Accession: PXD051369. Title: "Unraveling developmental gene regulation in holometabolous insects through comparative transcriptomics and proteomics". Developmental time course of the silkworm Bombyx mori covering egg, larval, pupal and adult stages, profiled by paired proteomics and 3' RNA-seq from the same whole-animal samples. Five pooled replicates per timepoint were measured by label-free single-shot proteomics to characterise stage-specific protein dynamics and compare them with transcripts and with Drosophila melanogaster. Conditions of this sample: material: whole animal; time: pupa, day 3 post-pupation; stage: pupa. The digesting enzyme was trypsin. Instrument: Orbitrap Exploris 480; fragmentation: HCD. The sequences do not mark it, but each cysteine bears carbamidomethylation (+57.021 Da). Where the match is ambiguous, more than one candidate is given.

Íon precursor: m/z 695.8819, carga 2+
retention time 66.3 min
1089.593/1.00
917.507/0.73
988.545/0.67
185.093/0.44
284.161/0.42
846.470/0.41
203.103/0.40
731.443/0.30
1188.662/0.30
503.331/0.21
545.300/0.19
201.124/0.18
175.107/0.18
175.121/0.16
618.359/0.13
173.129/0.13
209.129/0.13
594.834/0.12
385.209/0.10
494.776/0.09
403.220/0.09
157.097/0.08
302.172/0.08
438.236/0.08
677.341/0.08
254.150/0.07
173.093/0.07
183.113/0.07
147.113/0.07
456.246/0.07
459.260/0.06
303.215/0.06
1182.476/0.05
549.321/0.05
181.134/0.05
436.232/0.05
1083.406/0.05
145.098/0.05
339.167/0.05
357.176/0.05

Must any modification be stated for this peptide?
No, none.

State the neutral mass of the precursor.
(m/z − 1.00728) × 2 = 1389.749 Da.

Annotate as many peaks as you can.
mz,ion
175.121,y(1)
303.215,y(2)
503.331,y(4)
618.359,y(5)
731.443,y(6)
846.470,y(7)
917.507,y(8)
459.260,y(8)^2
988.545,y(9)
494.776,y(9)^2
1089.593,y(10)
1188.662,y(11)
594.834,y(11)^2
203.103,b(2)
302.172,b(3)
403.220,b(4)
545.300,b(6)
185.093,b(2)-H2O
284.161,b(3)-H2O
385.209,b(4)-H2O
456.246,b(5)-H2O
175.107,a(2)
145.098,int TA-CO
173.093,int TA
173.129,int TV-CO
183.113,int TV-H2O
201.124,int TV

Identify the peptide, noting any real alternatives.
TTVTAADLDTVKR 0.99

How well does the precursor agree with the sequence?
The m/z calculates to 695.8805, so the error is +2.1 ppm.

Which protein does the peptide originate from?
Phosphoribosylaminoimidazole carboxylase (732910, Q1HQ66), residues 237 to 249 (other genes whose proteins hold it: 1).

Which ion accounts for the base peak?
At m/z 1089.593 the ion is y(10), which denotes the last 10 residues (TAADLDTVKR), charge 1+.